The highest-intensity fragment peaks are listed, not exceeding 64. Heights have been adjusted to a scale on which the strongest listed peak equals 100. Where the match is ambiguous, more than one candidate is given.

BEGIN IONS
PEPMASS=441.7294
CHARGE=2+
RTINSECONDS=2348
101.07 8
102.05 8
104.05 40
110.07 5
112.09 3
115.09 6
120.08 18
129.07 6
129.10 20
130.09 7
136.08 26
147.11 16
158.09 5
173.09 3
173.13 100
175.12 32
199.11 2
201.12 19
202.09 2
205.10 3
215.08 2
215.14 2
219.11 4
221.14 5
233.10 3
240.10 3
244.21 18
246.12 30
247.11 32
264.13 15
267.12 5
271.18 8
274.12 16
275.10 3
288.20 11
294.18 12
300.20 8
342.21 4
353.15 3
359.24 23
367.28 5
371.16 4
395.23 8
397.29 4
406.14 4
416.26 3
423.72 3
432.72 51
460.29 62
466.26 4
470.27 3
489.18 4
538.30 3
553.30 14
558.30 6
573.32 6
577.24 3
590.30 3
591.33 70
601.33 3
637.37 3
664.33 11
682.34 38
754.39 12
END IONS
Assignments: 175.12 (y1) | 288.20 (y2) | 359.24 (y3) | 460.29 (y4) | 591.33 (y5) | 754.39 (y6) | 158.09 (y1-NH3) | 271.18 (y2-NH3) | 342.21 (y3-NH3) | 573.32 (y5-H2O) | 274.12 (b2-H2O) | 275.10 (b2-NH3) | 406.14 (b3-NH3) | 577.24 (b5-H2O) | 101.07 (a1) | 264.13 (a2) | 432.72 (precursor-H2O^2+) | 173.09 (int. TA) | 205.10 (int. MT-CO) | 215.08 (int. MT-H2O) | 233.10 (int. MT) | 104.05 (imm. M) | 112.09 (imm. R-NH3) | 136.08 (imm. Y)
Sequence: QYMTAIR - 99%
PTMs: none
Chemical formula: C38H63N11O11S
Calculated mass: 881.4429 Da
Precursor mass error: +1.5 ppm
Explained intensity: 48%
Backbone bonds with an ion: 6 of 6
Observed mass: 881.444 Da
Likely interfering peptide: SLESATFK, 2+, precursor 441.73. Ions: 147.11 (y1) | 201.12 (b2) | 294.18 (y2) | 395.23 (y3) | 466.26 (y4) | 553.30 (y5) | 682.34 (y6)

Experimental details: Organism(s): Entamoeba histolytica HM-1:IMSS. Sample conditions: strain: HM-1:IMSS; material: trophozoites; genotype: empty vector (pEhEx-HA mock); treatment: DSP crosslinking; medium: BIS medium; extract: anti-HA co-immunoprecipitation eluate. Cleaved with trypsin. These spectra were measured on Orbitrap Fusion Lumos.